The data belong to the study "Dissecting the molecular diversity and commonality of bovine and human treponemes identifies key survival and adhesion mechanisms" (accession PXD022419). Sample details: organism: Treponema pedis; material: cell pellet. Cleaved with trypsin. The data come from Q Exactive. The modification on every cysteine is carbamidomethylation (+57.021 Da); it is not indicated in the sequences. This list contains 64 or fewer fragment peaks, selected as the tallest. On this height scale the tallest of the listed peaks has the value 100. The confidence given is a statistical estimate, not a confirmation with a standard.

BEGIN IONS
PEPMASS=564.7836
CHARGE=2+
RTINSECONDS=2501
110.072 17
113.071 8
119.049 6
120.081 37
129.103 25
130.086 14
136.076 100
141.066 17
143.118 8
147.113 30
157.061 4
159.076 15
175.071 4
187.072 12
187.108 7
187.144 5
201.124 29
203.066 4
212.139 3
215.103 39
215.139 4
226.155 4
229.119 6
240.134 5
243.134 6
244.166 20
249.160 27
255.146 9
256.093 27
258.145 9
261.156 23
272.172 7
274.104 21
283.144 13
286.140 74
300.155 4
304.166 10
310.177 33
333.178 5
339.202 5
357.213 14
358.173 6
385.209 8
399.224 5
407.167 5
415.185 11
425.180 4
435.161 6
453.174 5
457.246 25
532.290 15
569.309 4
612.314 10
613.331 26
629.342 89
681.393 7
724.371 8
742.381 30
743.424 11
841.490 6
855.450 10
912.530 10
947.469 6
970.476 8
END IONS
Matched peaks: 136.08 imm Y, 286.14 EGV internal, 120.08 imm F, 310.18 y2, 742.38 y6, 147.11 y1, 256.09 b3-H2O, 613.33 y5, 457.25 y3, 129.10 y1-H2O, 274.10 b3, 141.07 b2-H2O, 159.08 b2, 130.09 y1-NH3, 415.19 DIEG internal, 304.17 GVF internal, 970.48 y8, 724.37 y6-H2O, 399.22 IEGV internal, 300.16 IEG internal
Proposed peptide: ASDIEGVFYK
Probability correct: 0.99
Chemical formula: C52H77N11O17 | Calculated monoisotopic mass: 1127.5499 Da | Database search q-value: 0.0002 | Residues the ladder does not order: A1-S2, G6-V7